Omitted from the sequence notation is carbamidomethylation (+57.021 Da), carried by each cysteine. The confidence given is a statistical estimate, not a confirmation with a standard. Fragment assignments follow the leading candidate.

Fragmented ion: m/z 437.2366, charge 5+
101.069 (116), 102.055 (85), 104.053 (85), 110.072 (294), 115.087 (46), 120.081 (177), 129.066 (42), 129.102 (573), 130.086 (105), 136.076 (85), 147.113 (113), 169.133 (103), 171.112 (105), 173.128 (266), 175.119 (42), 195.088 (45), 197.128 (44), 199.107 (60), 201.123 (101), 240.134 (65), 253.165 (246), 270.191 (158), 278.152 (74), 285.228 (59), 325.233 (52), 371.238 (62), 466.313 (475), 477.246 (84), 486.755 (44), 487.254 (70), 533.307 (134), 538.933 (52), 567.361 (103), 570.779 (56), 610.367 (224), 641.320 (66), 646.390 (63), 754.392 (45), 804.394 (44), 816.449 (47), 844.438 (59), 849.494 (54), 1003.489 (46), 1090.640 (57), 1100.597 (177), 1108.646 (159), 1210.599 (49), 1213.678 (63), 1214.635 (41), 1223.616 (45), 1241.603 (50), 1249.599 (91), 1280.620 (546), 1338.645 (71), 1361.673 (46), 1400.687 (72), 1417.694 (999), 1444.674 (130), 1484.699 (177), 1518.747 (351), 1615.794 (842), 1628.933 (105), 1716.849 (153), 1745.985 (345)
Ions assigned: 147.113 y1, 278.152 y2, 477.246 y4, 1223.616 y10, 1280.620 y11, 1417.694 y12, 1518.747 y13, 1615.794 y14, 1716.849 y15, 270.191 b2, 466.313 b4, 567.361 b5, 129.102 y1-H2O, 130.086 y1-NH3, 1400.687 y12-NH3, 253.165 b2-NH3, 175.119 b3-H2O++, 169.133 int PV-CO, 171.112 int TP-CO, 173.128 int VT-CO, 195.088 int HG, 197.128 int PV, 199.107 int TP, 201.123 int VT, 104.053 imm(M), 110.072 imm(H), 120.081 imm(F)
Proposed sequence: LRPVTPTHGFLRNTDAQMK
Estimated probability: 0.99
Other possibilities: none
PTMs: none
Monoisotopic mass: 2181.1477 Da
Mass error: -0.5 ppm
Matched intensity: 66%
Bond coverage: 10 of 18
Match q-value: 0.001
Taxon: Mus musculus

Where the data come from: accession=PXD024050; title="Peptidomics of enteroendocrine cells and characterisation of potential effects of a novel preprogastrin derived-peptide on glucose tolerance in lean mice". Sample source (organism): Mus musculus. No enzymatic digestion preceded the measurement of these peptides. Instrument used: Q Exactive.